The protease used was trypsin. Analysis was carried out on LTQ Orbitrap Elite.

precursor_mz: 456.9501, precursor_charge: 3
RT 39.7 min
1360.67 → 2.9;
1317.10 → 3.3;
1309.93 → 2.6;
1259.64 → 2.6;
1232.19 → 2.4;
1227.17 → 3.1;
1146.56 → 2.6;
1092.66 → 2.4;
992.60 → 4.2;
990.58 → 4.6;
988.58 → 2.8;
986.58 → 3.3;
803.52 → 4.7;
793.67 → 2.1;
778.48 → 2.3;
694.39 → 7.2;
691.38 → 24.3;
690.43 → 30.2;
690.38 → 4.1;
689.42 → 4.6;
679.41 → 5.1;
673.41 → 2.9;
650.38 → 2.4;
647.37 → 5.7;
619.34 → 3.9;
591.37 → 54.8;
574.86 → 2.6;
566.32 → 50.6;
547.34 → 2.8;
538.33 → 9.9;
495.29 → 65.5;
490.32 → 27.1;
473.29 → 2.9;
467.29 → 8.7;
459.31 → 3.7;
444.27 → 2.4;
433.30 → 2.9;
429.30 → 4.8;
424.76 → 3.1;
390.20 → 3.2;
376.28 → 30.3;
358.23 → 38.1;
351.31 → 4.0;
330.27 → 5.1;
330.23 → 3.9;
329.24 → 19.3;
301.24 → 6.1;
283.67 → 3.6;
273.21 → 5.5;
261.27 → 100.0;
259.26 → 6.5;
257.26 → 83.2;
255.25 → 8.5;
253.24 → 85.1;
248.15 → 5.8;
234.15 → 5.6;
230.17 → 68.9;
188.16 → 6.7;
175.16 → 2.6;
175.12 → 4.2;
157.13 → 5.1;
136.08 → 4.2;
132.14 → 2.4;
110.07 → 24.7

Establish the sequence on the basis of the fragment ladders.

Converting the precursor at m/z 456.9501 (3+) to neutral mass gives 1367.828 Da.

y series, reading in from the C-terminus, initial value water plus a proton (19.018):
y1 376.28: +357.26 = K(+229.16)
y2 490.32: +114.04 = N
y3 591.37: +101.05 = T
y4 690.43: +99.06 = V
y5 803.52: +113.09 = L/I
From: last y ion; to: whole peptide (MH+); difference: 565.32 = a stretch that the mass alone does not identify

The b ladder begins at 1.007 (a proton) and is read from the N-terminus:
b1 358.23: +357.22 = Q with the terminal +229.16
b2 495.29: +137.06 = H
b3 566.32: +71.03 = A
b4 679.41: +113.09 = L/I
b5 778.48: +99.07 = V
Interval from the last b ion to the full peptide (MH+ less H2O): 572.35 = a stretch that the mass alone does not identify

We match the spectrum to (tmt)-QHAIVTNK(tmt), calculated mass 1367.829 Da. These steps cannot tell L from I.

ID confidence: confident
Identified fragments: 110.07: H immonium | 230.17: intact tag | 248.15: b2++ | 283.67: b3++ | 330.23: a1+ | 358.23: b1+ | 376.28: y1+ | 467.29: a2+ | 473.29: y2-NH3+ | 490.32: y2+ | 495.29: b2+ | 538.33: a3+ | 566.32: b3+ | 591.37: y3+ | 673.41: y4-NH3+ | 679.41: b4+ | 690.43: y4+ | 778.48: b5+ | 803.52: y5+